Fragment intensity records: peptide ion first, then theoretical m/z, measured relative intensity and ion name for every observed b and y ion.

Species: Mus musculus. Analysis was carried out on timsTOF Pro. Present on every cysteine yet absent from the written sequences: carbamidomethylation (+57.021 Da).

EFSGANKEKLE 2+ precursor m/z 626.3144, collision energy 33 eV
> 364.150|35 (b3)
> 389.239|40 (y3)
> 421.172|25 (b4)
> 492.209|38 (b5)
> 518.282|27 (y4)
> 606.252|21 (b6)
> 646.377|47 (y5)
> 734.347|30 (b7)
> 760.420|45 (y6)
> 831.457|35 (y7)
> 863.389|33 (b8)
> 888.479|33 (y8)
> 975.511|100 (y9)
> 991.484|42 (b9)
> 1104.568|20 (b10)

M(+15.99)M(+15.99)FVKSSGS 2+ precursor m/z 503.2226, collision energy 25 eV
> 295.078|54 (b2)
> 442.146|48 (b3)
> 465.230|16 (y5)
> 541.215|43 (b4)
> 564.299|69 (y6)
> 669.310|9 (b5)
> 711.367|69 (y7)
> 756.342|35 (b6)
> 843.374|37 (b7)
> 858.403|26 (y8)
> 900.395|100 (b8)

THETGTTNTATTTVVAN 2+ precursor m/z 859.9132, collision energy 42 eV
> 303.166|27 (y3)
> 368.156|10 (b3)
> 402.235|37 (y4)
> 469.204|22 (b4)
> 503.282|13 (y5)
> 526.226|45 (b5)
> 604.330|68 (y6)
> 627.273|27 (b6)
> 705.378|33 (y7)
> 728.321|32 (b7)
> 776.415|25 (y8)
> 842.364|63 (b8)
> 943.412|29 (b9)
> 991.505|11 (y10)
> 1014.449|100 (b10)

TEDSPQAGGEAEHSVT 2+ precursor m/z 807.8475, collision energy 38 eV
> 433.157|54 (b4)
> 572.267|42 (y5)
> 643.305|74 (y6)
> 658.268|100 (b6)
> 729.305|66 (b7)
> 772.347|9 (y7)
> 829.369|34 (y8)
> 886.390|95 (y9)
> 957.427|29 (y10)
> 972.391|47 (b10)

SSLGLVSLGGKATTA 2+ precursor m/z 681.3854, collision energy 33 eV
> 345.177|49 (b4)
> 458.261|61 (b5)
> 548.304|38 (y6)
> 557.329|43 (b6)
> 605.325|53 (y7)
> 644.361|51 (b7)
> 718.409|54 (y8)
> 757.445|28 (b8)
> 805.441|83 (y9)
> 814.467|13 (b9)
> 904.510|100 (y10)
> 999.583|39 (b11)
> 1017.594|16 (y11)
> 1070.620|22 (b12)
> 1074.615|36 (y12)

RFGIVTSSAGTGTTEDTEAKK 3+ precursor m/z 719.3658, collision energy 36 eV
> 304.177|23 (b2)
> 346.245|34 (y3)
> 461.230|27 (y8++)
> 474.282|43 (b4)
> 488.764|77 (b10++)
> 511.754|86 (y9++)
> 539.288|41 (b11++)
> 540.264|62 (y10++)
> 573.351|65 (b5)
> 576.335|62 (y5)
> 590.788|63 (y11++)
> 618.323|51 (b13++)
> 619.299|67 (y12++)
> 674.398|63 (b6)
> 691.362|74 (y6)
> 698.334|19 (y14++)
> 761.430|100 (b7)
> 792.373|68 (y16++)
> 820.405|44 (y7)
> 848.462|45 (b8)
> 919.500|29 (b9)
> 921.452|30 (y8)
> 976.521|38 (b10)
> 1022.500|33 (y9)
> 1077.569|71 (b11)
> 1079.521|47 (y10)

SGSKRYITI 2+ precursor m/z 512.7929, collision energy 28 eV
> 346.234|16 (y3)
> 360.188|14 (b4)
> 509.297|13 (y4)
> 516.289|56 (b5)
> 665.398|51 (y5)
> 679.352|55 (b6)
> 792.436|100 (b7)
> 793.493|24 (y6)
> 880.525|19 (y7)
> 893.484|35 (b8)
> 937.547|18 (y8)

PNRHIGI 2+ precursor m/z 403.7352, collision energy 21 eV
> 302.207|25 (y3)
> 368.204|26 (b3)
> 439.266|8 (y4)
> 505.263|100 (b4)
> 595.367|28 (y5)
> 618.347|36 (b5)
> 675.369|25 (b6)
> 709.410|42 (y6)

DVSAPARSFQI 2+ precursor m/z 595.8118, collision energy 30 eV
> 302.135|15 (b3)
> 373.172|15 (b4)
> 407.229|15 (y3)
> 470.225|17 (b5)
> 650.362|9 (y5)
> 697.363|16 (b7)
> 721.399|17 (y6)
> 784.395|8 (b8)
> 818.452|100 (y7)
> 889.489|12 (y8)
> 931.463|17 (b9)
> 976.521|34 (y9)
> 1059.522|5 (b10)

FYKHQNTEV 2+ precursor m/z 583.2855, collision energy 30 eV
> 439.234|27 (b3)
> 462.219|44 (y4)
> 576.293|87 (b4)
> 590.278|100 (y5)
> 704.352|67 (b5)
> 727.337|31 (y6)
> 818.394|45 (b6)
> 855.432|82 (y7)
> 919.442|51 (b7)
> 1018.495|51 (y8)
> 1048.485|37 (b8)

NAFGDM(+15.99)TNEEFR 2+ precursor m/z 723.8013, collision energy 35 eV
> 322.187|55 (y2)
> 333.156|30 (b3)
> 390.177|70 (b4)
> 451.230|58 (y3)
> 505.204|21 (b5)
> 580.273|92 (y4)
> 652.240|27 (b6)
> 694.315|51 (y5)
> 753.287|20 (b7)
> 795.363|100 (y6)
> 867.330|24 (b8)
> 942.399|24 (y7)
> 996.373|36 (b9)
> 1057.426|11 (y8)

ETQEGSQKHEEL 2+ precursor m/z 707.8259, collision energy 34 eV
> 359.156|52 (b3)
> 390.187|68 (y3)
> 488.199|98 (b4)
> 527.246|100 (y4)
> 545.220|64 (b5)
> 632.252|49 (b6)
> 655.341|60 (y5)
> 760.311|52 (b7)
> 783.400|45 (y6)
> 870.432|69 (y7)
> 927.453|99 (y8)
> 1025.465|47 (b9)
> 1056.496|40 (y9)